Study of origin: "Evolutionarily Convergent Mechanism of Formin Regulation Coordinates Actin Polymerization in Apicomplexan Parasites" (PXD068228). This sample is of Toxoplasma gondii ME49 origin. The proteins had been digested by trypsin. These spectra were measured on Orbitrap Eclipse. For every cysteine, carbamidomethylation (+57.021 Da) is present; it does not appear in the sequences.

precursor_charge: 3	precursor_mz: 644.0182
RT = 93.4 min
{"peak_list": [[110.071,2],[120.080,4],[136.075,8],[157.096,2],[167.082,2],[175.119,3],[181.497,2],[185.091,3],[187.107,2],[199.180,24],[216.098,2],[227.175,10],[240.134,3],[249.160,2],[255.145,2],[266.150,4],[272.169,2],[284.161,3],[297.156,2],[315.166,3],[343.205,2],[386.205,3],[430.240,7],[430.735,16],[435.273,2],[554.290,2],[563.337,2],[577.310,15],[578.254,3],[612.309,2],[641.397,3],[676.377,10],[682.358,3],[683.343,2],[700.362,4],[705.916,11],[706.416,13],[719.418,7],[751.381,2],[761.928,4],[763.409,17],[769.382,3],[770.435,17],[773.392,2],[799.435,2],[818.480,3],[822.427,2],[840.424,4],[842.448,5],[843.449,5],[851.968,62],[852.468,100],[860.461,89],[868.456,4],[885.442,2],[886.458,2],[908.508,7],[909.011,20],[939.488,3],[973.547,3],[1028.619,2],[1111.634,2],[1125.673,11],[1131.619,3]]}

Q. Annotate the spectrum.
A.
  175.119 y1
  272.169 y2
  343.205 y3
  430.240 y4
  577.310 y5
  676.377 y6
  763.409 y7
  860.461 y8
  430.735 y8²⁺
  973.547 y9
  1131.619 y11
  216.098 b3
  315.166 b4
  700.362 b8
  799.435 b9
  886.458 b10
  255.145 y2-NH3
  842.448 y8-H2O
  297.156 b4-H2O
  682.358 b8-H2O
  683.343 b8-NH3
  868.456 b10-H2O
  939.488 b11-H2O
  266.150 internal PSV-H2O
  284.161 internal PSV
  386.205 internal NSLA
  120.080 immonium F
  843.449 y8-H2O isotope

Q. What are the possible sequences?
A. GASVNSLAVSAIPSVFSAPR [near certain]
Likely also present: LLYEERPPLVGNLLFR [z=3] - b2 227.175, y3 435.273, y6 719.418, y9 1028.619, y10 1125.673